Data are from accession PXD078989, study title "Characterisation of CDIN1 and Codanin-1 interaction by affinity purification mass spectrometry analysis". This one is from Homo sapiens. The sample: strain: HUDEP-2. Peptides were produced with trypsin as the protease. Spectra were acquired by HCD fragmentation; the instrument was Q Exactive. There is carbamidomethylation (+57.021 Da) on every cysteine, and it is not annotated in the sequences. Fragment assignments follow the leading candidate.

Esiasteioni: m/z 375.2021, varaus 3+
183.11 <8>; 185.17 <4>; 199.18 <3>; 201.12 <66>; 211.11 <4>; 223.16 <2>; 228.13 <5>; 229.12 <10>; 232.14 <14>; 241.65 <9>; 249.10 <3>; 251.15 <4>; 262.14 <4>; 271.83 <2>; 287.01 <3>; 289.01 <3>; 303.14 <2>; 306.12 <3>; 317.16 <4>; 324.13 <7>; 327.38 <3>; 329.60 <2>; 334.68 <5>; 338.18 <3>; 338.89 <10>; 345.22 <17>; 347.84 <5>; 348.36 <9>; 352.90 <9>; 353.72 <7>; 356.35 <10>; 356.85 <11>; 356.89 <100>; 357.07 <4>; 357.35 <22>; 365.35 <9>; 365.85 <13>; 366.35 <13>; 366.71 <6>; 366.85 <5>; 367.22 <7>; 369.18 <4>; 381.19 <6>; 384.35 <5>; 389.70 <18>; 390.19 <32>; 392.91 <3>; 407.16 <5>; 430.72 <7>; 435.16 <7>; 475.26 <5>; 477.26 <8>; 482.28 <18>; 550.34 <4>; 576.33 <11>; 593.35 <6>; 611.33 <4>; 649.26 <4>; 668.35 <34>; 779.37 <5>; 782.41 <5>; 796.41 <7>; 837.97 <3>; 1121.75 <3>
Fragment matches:
232.14	y2 +GR
345.22	y3 +L
482.28	y4 +H
241.65	y4 2+
611.33	y5 +E
668.35	y6 +G
334.68	y6 2+
796.41	y7 +Q
229.12	b2 +DL
779.37	b7
390.19	b7 2+
389.70	y7-H2O 2+
211.11	b2-H2O
381.19	b7-H2O 2+
201.12	a2
306.12	internal GEH-H2O
324.13	internal GEH
Call: DLVQGEHLGR (99%)
PTMs: none
Precursor error: +5.6 ppm
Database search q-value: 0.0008
Source protein: Tyrosine-protein kinase JAK1 (JAK1, P23458)
Residues: 582-591
Protein's organism: Homo sapiens
Measured neutral mass: 1122.584 Da
Order not fixed by the main ion series: D1-L2, G9-R10